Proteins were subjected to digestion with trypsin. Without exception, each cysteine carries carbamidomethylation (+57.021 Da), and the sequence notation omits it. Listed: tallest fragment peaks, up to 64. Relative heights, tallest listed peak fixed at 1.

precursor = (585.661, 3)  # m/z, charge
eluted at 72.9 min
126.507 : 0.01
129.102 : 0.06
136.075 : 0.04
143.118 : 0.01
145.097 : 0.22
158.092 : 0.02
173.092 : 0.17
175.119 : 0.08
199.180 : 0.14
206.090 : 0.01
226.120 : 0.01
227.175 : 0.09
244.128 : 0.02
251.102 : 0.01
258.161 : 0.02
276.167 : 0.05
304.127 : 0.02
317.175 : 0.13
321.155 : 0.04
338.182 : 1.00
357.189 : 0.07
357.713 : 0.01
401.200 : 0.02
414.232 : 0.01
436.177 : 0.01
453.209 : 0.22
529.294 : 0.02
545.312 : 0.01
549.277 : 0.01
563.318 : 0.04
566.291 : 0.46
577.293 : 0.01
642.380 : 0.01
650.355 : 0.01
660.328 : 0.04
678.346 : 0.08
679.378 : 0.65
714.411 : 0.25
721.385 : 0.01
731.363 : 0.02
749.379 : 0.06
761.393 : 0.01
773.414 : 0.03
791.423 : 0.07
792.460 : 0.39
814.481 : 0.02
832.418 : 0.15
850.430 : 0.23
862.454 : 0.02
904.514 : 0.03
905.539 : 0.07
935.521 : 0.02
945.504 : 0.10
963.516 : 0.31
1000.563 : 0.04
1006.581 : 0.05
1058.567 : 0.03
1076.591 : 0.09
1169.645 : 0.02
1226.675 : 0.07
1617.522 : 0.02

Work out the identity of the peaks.
338.18 [y2], 679.38 [y5], 566.29 [y4], 792.46 [y6], 963.52 [b9], 850.43 [b8], 453.21 [y3], 145.10 [a2], 173.09 [b2], 832.42 [b8-H2O], 199.18 [internal-LL-CO], 945.50 [b9-H2O], 1076.59 [b10], 227.18 [internal-LL], 175.12 [y1], 905.54 [y7], 1226.68 [y10], 749.38 [b7], 1006.58 [y8], 136.08 [imm(Y)], 321.16 [y2-NH3], 935.52 [a9], 401.20 [b4], 529.29 [b5], 244.13 [internal-DK], 1169.65 [y9], 158.09 [y1-NH3], 731.36 [b7-H2O], 436.18 [y3-NH3], 414.23 [internal-LDKG], 721.39 [a7]

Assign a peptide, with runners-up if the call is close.
* TALDKGYTLLLLDYR (firm)

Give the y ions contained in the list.
y1, y2, y3, y4, y5, y6, y7, y8, y9 and y10.

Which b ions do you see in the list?
b2, b4, b5, b7, b8, b9 and b10.

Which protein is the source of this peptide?
AB hydrolase-1 domain-containing protein (SMACR_00373, A0A8S8ZJ94), residues 98 to 112.